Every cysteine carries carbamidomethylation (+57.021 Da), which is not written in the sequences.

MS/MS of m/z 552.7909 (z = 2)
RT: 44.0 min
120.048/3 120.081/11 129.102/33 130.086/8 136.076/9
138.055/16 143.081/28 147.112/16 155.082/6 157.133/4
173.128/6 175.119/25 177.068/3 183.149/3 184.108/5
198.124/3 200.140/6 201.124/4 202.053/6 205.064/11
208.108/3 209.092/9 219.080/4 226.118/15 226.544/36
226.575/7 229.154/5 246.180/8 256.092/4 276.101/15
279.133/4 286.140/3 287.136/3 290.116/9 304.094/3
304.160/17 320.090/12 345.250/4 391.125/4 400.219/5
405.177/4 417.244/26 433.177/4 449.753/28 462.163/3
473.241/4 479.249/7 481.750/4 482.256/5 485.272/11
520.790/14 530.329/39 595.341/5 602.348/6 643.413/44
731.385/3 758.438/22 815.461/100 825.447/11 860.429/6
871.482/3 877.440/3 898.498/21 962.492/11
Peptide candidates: {"AAM(ox)GDILIER": 0.99}
Molecular formula: C46H81N13O16S; Calculated monoisotopic mass: 1103.5645 Da; Mass error: +2.5 ppm; Bond coverage: 8 of 9; Taxon: Fervidobacterium pennivorans; Order not fixed by the main ion series: none
Peak assignments: 815.461 y7 | 643.413 y5 | 530.329 y4 | 143.081 b2 | 449.753 y8-64(2+) | 417.244 y3 | 175.119 y1 | 758.438 y6 | 898.498 y8-64 | 304.160 y2 | 276.101 internal-AM(ox)G | 226.118 b3-64 | 520.790 precursor-64(2+) | 320.090 internal-M(ox)GD | 205.064 internal-M(ox)G | 962.492 y8 | 290.116 b3 | 482.256 y8(2+) 13C | 400.219 y3-17 | 219.080 internal-AM(ox) | 473.241 y8-17(2+) | 481.750 y8(2+) | 433.177 internal-M(ox)GDI | 391.125 internal-AM(ox)GD | 287.136 y2-17 | 286.140 internal-GDI | 462.163 b5 | 177.068 internal-M(ox)G-28

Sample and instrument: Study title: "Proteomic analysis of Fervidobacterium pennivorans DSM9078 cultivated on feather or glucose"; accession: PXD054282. Sample organism: Fervidobacterium pennivorans DSM 9078. Recorded for this sample: strain: DSM 9078; genome: CP003260. Protease: trypsin. The instrument in this experiment was Orbitrap Exploris 480.